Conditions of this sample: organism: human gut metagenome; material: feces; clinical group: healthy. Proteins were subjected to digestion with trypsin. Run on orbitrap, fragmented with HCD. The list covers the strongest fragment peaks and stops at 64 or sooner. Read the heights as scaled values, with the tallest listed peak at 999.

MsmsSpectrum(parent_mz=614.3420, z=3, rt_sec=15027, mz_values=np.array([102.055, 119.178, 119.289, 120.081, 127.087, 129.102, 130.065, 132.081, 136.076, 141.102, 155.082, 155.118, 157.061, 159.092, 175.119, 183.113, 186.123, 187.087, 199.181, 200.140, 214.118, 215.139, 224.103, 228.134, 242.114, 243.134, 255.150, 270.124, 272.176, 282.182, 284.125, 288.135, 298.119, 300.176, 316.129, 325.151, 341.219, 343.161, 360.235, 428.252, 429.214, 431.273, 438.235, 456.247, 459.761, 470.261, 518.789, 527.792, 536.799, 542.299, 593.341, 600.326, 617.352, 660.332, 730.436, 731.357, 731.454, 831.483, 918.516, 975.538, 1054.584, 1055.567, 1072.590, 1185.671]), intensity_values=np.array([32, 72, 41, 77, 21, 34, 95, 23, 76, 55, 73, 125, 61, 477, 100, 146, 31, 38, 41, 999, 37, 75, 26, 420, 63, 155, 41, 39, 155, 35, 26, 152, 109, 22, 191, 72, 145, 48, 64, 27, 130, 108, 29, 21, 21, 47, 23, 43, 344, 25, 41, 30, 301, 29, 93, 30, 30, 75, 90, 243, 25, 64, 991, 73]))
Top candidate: NLIEWLPGSTIWAGKR
How sure: 99%
Matched intensity: 80% | Measured neutral mass: 1840.004 Da | Residues whose order the peaks leave open: N1-L2, G14-K15
Peak assignments: {"102.055": "E immonium", "127.087": "int. PG-CO", "155.082": "int. PG", "159.092": "W immonium", "175.119": "y1", "186.123": "int. GK", "200.140": "a2", "215.139": "int. TI", "224.103": "int. PGS-H2O", "228.134": "b2", "242.114": "int. PGS", "243.134": "int. IE", "288.135": "int. EW-CO", "298.119": "int. EW-H2O", "316.129": "int. EW", "341.219": "b3", "343.161": "int. PGST", "360.235": "y3", "429.214": "int. IEW", "431.273": "y4", "456.247": "int. PGSTI", "459.761": "y8²⁺", "470.261": "b4", "527.792": "y10-H2O²⁺", "536.799": "y10²⁺", "542.299": "int. LIEW", "593.341": "y11²⁺", "600.326": "y5-NH3", "617.352": "y5", "730.436": "y6", "831.483": "y7", "918.516": "y8", "975.538": "y9", "1054.584": "y10-H2O", "1055.567": "y10-NH3", "1072.590": "y10", "1185.671": "y11"}